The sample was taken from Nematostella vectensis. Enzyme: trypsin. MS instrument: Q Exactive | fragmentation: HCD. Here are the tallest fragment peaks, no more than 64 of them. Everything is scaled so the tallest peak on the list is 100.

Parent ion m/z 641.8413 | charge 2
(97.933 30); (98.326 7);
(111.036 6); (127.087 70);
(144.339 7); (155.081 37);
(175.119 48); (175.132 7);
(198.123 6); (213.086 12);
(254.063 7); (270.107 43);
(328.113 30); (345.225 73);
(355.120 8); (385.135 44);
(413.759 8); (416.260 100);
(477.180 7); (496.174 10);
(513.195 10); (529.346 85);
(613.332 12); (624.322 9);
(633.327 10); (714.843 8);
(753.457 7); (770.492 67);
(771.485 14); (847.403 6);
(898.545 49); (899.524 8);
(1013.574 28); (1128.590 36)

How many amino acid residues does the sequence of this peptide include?
12 residues in total.

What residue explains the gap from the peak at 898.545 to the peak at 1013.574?
The difference is 115.029, which corresponds to aspartate (D), residue mass 115.027.

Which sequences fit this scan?
- GPDDQQLLAGIR, 99%

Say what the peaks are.
ion	m/z
a2	127.087
b2	155.081
y1	175.119
PD internal	213.086
b3	270.107
PDD internal	328.113
y3	345.225
b4	385.135
y4	416.260
b5-NH3	496.174
b5	513.195
y5	529.346
y11 2+	613.332
precursor-NH3 2+	633.327
y7-NH3	753.457
y7	770.492
y8	898.545
y9	1013.574
y10	1128.590

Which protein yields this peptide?
Uncharacterized protein (NEMVEDRAFT_v1g238706, A7RJ98), residues 204 to 215.

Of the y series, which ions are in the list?
y1, y3, y4, y5, y7, y8, y9, y10 and y11.

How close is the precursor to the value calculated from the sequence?
With a calculated m/z of 641.8411, the error comes to +0.3 ppm.